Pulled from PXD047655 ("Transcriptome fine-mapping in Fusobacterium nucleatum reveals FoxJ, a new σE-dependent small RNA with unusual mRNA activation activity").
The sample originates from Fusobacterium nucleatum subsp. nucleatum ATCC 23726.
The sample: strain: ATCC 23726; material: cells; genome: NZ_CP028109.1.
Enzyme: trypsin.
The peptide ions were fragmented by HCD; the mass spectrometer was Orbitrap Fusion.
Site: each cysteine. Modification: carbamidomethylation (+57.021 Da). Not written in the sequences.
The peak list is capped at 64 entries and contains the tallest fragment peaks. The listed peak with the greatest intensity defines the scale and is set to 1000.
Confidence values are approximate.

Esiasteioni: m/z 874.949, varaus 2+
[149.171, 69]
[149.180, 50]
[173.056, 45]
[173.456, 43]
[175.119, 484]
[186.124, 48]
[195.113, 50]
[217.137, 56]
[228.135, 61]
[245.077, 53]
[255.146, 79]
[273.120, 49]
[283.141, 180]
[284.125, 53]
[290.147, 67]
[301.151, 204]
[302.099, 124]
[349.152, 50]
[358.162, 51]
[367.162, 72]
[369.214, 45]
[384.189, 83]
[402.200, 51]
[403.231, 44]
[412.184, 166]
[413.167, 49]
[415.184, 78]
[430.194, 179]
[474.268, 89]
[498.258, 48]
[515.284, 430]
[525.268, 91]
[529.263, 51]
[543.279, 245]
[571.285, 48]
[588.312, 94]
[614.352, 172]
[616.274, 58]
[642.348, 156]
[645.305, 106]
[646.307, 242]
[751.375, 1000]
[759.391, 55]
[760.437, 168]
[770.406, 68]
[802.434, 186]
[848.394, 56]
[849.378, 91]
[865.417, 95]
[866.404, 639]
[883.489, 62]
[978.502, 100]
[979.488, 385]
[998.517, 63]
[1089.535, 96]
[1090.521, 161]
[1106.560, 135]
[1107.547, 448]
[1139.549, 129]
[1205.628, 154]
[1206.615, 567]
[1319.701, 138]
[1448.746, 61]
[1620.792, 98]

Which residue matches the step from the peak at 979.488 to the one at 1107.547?
A gap of 128.059 fits glutamine (Q), residue mass 128.059.

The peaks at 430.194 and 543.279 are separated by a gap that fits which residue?
Delta = 113.085; match: leucine or isoleucine (L/I) (residue mass 113.084).

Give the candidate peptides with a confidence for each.
KGDEIVQLN(deam)YNAIDR (near certain)

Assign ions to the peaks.
mz,ion
173.056,int GD
175.119,y(1)
186.124,b(2)
228.135,int VQ
245.077,int DE
273.120,y(2)-NH3
283.141,b(3)-H2O
284.125,b(3)-NH3
290.147,y(2)
301.151,b(3)
302.099,int GDE
349.152,int YNA
358.162,int DEI
402.200,a(4)
403.231,y(3)
412.184,b(4)-H2O
413.167,b(4)-NH3
415.184,int GDEI
430.194,b(4)
474.268,y(4)
515.284,a(5)
525.268,b(5)-H2O
543.279,b(5)
571.285,y(5)-NH3
588.312,y(5)
614.352,a(6)
642.348,b(6)
751.375,y(6)
770.406,b(7)
848.394,y(7)-H2O
849.378,y(7)-NH3
866.404,y(7)
883.489,b(8)
979.488,y(8)
998.517,b(9)
1089.535,y(9)-H2O
1090.521,y(9)-NH3
1107.547,y(9)
1206.615,y(10)
1319.701,y(11)
1448.746,y(12)
1620.792,y(14)

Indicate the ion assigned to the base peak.
m/z 751.375 is labelled y(6), which refers to the last 6 residues (YNAIDR), charge 1+.

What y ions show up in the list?
y1, y2, y3, y4, y5, y6, y7, y8, y9, y10, y11, y12 and y14.

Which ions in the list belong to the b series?
b2, b3, b4, b5, b6, b7, b8 and b9.

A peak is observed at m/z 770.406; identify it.
Peak m/z 770.406 -> b(7): the first 7 residues (KGDEIVQ), charge 1+.